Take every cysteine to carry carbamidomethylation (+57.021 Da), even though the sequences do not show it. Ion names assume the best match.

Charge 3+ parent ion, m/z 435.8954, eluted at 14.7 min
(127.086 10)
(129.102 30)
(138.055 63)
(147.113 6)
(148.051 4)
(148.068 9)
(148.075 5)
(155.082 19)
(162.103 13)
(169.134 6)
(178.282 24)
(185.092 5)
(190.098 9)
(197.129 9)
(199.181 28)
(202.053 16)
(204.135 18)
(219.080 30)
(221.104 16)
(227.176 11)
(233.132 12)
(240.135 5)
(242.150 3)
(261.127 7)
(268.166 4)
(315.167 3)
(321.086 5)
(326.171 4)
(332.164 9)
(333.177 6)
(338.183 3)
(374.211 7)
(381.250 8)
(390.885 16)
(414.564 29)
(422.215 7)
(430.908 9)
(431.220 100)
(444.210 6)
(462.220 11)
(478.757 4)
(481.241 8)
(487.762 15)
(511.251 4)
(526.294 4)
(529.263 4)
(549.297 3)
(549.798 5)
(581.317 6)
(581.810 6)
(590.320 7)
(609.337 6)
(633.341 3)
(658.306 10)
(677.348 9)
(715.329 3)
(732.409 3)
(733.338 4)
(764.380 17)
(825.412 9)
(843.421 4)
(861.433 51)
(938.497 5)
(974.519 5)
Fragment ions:
147.113: y1+
204.135: y2+
333.177: y3+
462.220: y4+
590.320: y5+
677.348: y6+
764.380: y7+
861.433: y8+
431.220: y8++
974.519: y9+
487.762: y9++
219.080: b2+
332.164: b3+
129.102: y1-H2O+
315.167: y3-H2O+
444.210: y4-H2O+
843.421: y8-H2O+
422.215: y8-H2O++
478.757: y9-H2O++
155.082: b2-CH4SO+
268.166: b3-CH4SO+
381.250: b4-CH4SO+
414.564: parent-CH4SO+++
374.211: internal M(+15.99)IL
529.263: internal PSSKE
658.306: internal PSSKEE
Match: AM(+15.99)ILPSSKEEGK
How sure: 99%
Also possible: none
PTMs: oxidation on M2; Formula: C55H96N14O20S; Calculated monoisotopic mass: 1304.6646 Da; Error: -0.2 ppm; Matched intensity: 54%; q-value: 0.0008

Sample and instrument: The sample: organism: Bacillus subtilis; material: purified RNA polymerase complex; genotype: RNAP from helD and rpoE (delta) deletion strain; treatment: HelD added; extract: SEC-enriched crosslinked peptides; fraction: SEC fraction 7. Enzyme used for proteolysis: trypsin. The mass spectrometer used for acquisition was Orbitrap Fusion Lumos.